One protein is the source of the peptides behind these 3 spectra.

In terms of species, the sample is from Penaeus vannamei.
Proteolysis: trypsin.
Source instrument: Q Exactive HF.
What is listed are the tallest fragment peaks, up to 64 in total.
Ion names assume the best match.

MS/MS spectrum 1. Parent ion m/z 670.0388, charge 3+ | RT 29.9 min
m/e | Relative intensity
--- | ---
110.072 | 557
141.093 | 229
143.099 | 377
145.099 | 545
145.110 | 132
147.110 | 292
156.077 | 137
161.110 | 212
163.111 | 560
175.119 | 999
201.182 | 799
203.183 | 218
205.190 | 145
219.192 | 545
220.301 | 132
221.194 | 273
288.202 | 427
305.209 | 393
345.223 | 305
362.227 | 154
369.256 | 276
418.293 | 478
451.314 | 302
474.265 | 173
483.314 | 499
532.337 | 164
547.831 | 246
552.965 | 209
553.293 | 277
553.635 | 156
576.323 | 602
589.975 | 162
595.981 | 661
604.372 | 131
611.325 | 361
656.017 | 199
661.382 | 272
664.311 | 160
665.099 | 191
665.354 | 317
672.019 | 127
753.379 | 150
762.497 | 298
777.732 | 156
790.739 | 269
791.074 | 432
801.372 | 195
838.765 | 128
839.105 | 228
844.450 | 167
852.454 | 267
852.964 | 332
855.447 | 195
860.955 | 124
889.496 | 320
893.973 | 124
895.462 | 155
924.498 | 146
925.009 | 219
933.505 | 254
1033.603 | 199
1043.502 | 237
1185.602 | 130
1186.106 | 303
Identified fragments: 175.119 y1, 288.202 y2, 664.311 y5, 801.372 y6, 1043.502 y8, 369.256 b1(2+), 483.314 b3(2+), 547.831 b4(2+), 604.372 b5(2+), 860.955 b9(2+), 852.454 b9-17(2+), 110.072 Imm-H, 305.209 whole tag
Top candidate: (+304.21)-K(+304.21)LDELHSC(+57.02)EIR
How sure: high, 99%

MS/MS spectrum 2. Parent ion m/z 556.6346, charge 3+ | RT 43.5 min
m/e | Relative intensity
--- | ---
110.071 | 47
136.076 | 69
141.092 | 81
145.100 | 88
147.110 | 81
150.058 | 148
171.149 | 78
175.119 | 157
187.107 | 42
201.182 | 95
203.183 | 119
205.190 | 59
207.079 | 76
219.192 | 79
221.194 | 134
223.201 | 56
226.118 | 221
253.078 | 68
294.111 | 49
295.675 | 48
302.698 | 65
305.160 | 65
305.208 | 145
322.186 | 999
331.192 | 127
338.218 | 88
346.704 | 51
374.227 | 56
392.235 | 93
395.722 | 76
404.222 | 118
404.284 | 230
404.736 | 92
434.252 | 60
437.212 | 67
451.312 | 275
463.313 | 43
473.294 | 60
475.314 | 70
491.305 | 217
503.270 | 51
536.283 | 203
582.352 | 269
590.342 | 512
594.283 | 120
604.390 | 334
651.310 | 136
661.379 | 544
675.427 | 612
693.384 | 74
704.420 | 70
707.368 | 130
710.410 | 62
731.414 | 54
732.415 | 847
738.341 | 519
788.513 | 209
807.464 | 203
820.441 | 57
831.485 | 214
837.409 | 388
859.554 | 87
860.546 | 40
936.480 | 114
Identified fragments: 175.119 y1, 322.186 y2, 437.212 y3, 536.283 y4, 651.310 y5, 738.341 y6, 837.409 y7, 936.480 y8, 404.284 b1, 475.314 b2, 590.342 b3, 661.379 b4, 732.415 b5, 831.485 b6, 305.160 y2-17, 704.420 a5, 187.107 int VS
Top candidate: (+304.21)-VADAAVVSDVDFR
How sure: high, 99%

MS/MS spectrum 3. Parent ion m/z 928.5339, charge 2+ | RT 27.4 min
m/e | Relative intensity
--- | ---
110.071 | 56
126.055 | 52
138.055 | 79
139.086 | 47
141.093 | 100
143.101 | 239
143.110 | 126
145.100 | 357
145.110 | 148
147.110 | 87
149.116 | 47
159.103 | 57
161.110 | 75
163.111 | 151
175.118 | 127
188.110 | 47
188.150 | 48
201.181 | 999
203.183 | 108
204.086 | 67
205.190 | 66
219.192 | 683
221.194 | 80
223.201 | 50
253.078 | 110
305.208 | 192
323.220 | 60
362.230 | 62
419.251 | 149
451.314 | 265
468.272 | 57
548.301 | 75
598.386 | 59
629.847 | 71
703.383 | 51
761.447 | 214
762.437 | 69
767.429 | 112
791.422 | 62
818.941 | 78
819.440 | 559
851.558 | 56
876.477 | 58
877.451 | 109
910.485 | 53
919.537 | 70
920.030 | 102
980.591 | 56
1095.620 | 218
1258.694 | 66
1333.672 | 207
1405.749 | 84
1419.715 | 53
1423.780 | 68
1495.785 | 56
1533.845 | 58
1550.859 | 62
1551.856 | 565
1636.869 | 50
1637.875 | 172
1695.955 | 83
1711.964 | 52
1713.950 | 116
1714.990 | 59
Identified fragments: 451.314 y1, 598.386 y2, 761.447 y3, 876.477 y4, 419.251 b1, 851.558 b2, 980.591 b3, 1095.620 b4, 1258.694 b5, 629.847 b5(2+), 1405.749 b6, 703.383 b6(2+), 919.537 p-18(2+), 920.030 p-17(2+)
Top candidate: (+304.21)-NK(+304.21)EDYFK(+304.21)
How sure: high, 99%

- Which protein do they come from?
  Pacifastin heavy chain (C7M84_006786, A0A423TE04).

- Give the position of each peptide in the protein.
  VADAAVVSDVDFR (226-238), NKEDYFK (692-698), KLDELHSCEIR (699-709).

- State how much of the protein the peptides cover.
  31 out of 843 residues (4%).